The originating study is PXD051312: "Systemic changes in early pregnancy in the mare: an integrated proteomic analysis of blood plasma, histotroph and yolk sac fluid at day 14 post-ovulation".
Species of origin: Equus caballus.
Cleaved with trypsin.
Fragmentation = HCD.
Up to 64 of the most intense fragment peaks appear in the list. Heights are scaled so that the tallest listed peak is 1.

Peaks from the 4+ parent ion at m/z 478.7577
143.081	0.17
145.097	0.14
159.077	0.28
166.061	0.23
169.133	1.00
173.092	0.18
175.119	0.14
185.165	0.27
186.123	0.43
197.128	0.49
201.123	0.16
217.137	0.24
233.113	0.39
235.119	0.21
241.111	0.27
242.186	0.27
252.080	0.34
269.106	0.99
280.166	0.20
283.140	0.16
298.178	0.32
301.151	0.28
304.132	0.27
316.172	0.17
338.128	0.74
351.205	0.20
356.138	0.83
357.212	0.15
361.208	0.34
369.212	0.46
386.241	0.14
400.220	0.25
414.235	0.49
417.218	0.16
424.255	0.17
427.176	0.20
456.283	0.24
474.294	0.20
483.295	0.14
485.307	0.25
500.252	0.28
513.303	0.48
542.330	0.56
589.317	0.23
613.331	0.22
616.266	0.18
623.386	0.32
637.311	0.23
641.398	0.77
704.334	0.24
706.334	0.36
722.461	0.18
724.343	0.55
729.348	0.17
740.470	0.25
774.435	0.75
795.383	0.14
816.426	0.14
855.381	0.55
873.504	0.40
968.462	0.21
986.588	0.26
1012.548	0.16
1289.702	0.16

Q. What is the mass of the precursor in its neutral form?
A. Multiplying (m/z − 1.00728) by 4 gives a neutral mass of 1911.002 Da.

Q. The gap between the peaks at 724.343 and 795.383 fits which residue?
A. It works out to 71.040, which fits alanine (A) (residue mass 71.037).

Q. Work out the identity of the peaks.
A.
| m/z | ion |
|---|---|
| 233.113 | y2 |
| 361.208 | y3 |
| 474.294 | y4 |
| 589.317 | y5 |
| 774.435 | y7 |
| 873.504 | y8 |
| 986.588 | y9 |
| 1289.702 | y12 |
| 159.077 | b2 |
| 427.176 | b4 |
| 724.343 | b7 |
| 795.383 | b8 |
| 456.283 | y4-H2O |
| 706.334 | b7-H2O |
| 280.166 | int PVT-H2O |
| 298.178 | int PVT |
| 301.151 | int GKD |
| 304.132 | int TAM |
| 338.128 | int SMH-H2O |
| 356.138 | int SMH |
| 357.212 | int KDL |
| 369.212 | int PVTA |
| 400.220 | int VGKD |
| 414.235 | int GKDL |
| 417.218 | int TAML |
| 485.307 | int KDLK |
| 500.252 | int PVTAM |

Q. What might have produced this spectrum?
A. ASMHPVTAMLVGKDLKVD (confident)